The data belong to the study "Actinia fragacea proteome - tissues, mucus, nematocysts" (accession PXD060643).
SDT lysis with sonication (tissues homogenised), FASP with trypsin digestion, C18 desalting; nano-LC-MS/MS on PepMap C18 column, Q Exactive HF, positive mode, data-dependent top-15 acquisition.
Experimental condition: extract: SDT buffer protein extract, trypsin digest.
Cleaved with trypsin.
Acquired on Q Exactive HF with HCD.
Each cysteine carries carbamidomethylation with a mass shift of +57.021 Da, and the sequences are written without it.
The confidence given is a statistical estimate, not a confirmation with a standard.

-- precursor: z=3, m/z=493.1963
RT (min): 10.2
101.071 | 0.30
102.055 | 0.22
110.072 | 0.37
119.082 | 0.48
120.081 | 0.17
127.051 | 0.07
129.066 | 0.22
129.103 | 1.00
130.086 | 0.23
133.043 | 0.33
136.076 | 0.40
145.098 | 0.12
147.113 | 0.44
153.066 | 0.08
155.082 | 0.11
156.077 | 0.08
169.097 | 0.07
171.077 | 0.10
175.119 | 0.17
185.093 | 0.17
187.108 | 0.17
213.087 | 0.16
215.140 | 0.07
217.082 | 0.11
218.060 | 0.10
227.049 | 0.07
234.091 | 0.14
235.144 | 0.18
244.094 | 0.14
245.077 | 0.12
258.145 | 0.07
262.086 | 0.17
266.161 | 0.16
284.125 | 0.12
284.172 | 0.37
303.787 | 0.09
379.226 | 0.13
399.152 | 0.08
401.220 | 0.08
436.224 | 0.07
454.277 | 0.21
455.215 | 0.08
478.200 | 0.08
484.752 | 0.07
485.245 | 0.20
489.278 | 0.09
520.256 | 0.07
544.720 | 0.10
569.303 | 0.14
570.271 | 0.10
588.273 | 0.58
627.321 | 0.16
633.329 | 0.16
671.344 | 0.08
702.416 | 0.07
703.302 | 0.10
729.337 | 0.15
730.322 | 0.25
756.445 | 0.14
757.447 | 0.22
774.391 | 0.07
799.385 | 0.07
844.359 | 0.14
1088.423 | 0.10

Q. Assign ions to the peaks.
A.
| m/z | ion |
|---|---|
| 147.113 | y1 |
| 284.172 | y2 |
| 454.277 | y4 |
| 569.303 | y5 |
| 729.337 | y6 |
| 844.359 | y7 |
| 1088.423 | y9 |
| 544.720 | y9++ |
| 262.086 | b2 |
| 129.103 | y1-H2O |
| 130.086 | y1-NH3 |
| 266.161 | y2-H2O |
| 478.200 | y8-H2O++ |
| 234.091 | a2 |
| 244.094 | int. GAD |
| 102.055 | immonium E |
| 110.072 | immonium H |
| 133.043 | immonium C(cam) |

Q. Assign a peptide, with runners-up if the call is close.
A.
1. TCGADEDCDGIHK 99%

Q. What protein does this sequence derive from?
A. Uncharacterized protein LOC116299336 (LOC116299336, A0A6P8I9C2, Actinia tenebrosa), residues 47 to 59 (not unique: other genes encoding it, 1).

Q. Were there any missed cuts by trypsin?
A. Zero.